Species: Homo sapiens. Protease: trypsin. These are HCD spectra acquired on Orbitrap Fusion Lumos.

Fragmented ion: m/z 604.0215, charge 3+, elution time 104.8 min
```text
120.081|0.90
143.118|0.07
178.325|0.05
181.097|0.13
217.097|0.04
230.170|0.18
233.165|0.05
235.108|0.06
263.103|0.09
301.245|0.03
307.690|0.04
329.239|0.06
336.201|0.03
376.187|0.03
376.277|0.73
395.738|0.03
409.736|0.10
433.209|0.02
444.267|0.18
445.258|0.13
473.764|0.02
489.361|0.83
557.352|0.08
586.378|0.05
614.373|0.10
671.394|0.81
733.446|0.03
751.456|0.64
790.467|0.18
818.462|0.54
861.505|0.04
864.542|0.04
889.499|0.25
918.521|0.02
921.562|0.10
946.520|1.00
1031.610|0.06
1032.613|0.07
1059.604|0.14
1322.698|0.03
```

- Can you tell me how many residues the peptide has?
  13 residues in total.

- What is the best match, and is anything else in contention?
  1) [TMT6plex]-VDLGGFAGLFDLK[TMT6plex] [near certain, 99%]

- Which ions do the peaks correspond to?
  120.081 (imm F) | 230.170 (whole tag) | 235.108 (internal FD-28) | 263.103 (internal FD) | 301.245 (a1) | 329.239 (b1) | 376.187 (internal LFD) | 376.277 (y1) | 433.209 (internal GLFD) | 444.267 (b2) | 489.361 (y2) | 557.352 (b3) | 586.378 (y3-18) | 614.373 (b4) | 671.394 (b5) | 733.446 (y4-18) | 751.456 (y4) | 790.467 (a6) | 818.462 (b6) | 861.505 (a7) | 864.542 (y5) | 889.499 (b7) | 918.521 (a8) | 921.562 (y6) | 946.520 (b8) | 1031.610 (a9) | 1032.613 (a9 iso1) | 1059.604 (b9)

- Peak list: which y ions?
  y1, y2, y4, y5 and y6.

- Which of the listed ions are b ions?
  b1, b2, b3, b4, b5, b6, b7, b8 and b9.